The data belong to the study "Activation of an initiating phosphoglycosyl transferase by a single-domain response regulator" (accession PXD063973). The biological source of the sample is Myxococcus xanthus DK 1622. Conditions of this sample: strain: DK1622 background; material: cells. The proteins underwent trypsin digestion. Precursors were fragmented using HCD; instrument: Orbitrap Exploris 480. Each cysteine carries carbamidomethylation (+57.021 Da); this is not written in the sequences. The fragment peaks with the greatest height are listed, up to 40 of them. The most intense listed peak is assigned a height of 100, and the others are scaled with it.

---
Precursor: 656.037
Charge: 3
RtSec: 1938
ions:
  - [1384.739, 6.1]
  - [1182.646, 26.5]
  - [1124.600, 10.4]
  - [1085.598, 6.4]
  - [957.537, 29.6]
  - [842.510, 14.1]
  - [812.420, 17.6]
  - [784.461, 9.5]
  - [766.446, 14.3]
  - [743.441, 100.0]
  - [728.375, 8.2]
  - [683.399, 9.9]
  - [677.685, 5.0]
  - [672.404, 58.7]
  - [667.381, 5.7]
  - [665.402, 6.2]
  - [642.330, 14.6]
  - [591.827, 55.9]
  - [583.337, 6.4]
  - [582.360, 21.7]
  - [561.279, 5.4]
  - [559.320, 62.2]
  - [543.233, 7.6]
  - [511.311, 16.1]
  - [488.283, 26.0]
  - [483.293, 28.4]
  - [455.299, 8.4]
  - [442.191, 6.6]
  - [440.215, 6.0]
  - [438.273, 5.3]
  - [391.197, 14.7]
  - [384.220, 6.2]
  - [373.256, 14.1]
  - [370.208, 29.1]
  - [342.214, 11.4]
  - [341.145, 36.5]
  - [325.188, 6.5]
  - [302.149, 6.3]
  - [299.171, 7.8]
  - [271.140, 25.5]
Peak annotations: 373.26 -> y3; 488.28 -> y4; 559.32 -> y5; 672.40 -> y6; 743.44 -> y7; 842.51 -> y8; 957.54 -> y9; 1085.60 -> y10; 1182.65 -> y11; 591.83 -> y11²⁺; 1384.74 -> y13; 271.14 -> b4; 370.21 -> b5; 483.29 -> b6; 582.36 -> b7; 784.46 -> b9; 1124.60 -> b12; 665.40 -> b8-H2O; 766.45 -> b9-H2O; 342.21 -> a5; 455.30 -> a6; 299.17 -> internal-AGAV; 341.15 -> internal-PQD; 440.22 -> internal-PQDV; 442.19 -> internal-TPQD
Potential peptides:
1. AAGAVLVTTPQDVALADVVR [high, 99%]
Chemical formula: C86H148N24O28
Theoretical neutral mass: 1965.0895 Da
Share of listed intensity explained: 82%
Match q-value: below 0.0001
Species: Myxococcus xanthus
Order not fixed by the main ion series: A1-A4, V18-R20